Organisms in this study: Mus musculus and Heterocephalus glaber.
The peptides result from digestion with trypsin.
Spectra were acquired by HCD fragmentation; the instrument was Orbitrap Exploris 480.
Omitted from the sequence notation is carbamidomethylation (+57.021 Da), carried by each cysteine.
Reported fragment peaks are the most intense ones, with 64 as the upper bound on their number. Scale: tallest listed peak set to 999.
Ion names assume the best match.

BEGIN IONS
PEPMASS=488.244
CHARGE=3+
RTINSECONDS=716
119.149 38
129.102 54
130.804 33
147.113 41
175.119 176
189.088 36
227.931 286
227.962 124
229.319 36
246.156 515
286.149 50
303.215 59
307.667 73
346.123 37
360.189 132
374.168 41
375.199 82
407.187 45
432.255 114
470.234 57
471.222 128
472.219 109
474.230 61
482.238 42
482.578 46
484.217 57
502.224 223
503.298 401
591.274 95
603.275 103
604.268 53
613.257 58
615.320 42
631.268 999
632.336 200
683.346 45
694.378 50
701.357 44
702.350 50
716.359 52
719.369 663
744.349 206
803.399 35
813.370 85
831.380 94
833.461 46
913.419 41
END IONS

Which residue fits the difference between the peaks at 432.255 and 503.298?
Measured gap 71.043 versus residue mass 71.037: a match to alanine (A).

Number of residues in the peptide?
Number of residues: 12.

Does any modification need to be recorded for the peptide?
None.

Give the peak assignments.
147.113 [y1 +K]; 303.215 [y2 +R]; 432.255 [y3 +E]; 503.298 [y4 +A]; 632.336 [y5 +E]; 719.369 [y6 +S]; 360.189 [y6++]; 286.149 [b2 +ER]; 502.224 [b4 +SE]; 631.268 [b5 +E]; 744.349 [b6 +L]; 831.380 [b7 +S]; 129.102 [y1-H2O]; 615.320 [y5-NH3]; 307.667 [y5-H2O++]; 701.357 [y6-H2O]; 702.350 [y6-NH3]; 484.217 [b4-H2O]; 613.257 [b5-H2O]; 813.370 [b7-H2O]; 407.187 [b7-H2O++]; 474.230 [a4]; 603.275 [a5]; 716.359 [a6]; 482.238 [parent-H2O+++]; 346.123 [SEE internal]

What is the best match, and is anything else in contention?
ERSEELSEAERK [99%]

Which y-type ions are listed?
y1, y2, y3, y4, y5 and y6.

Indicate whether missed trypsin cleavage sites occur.
2 in total, after R2 and R11.

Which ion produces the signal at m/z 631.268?
Peak at m/z 631.268, assigned b5: the first 5 residues (ERSEE), charge 1+.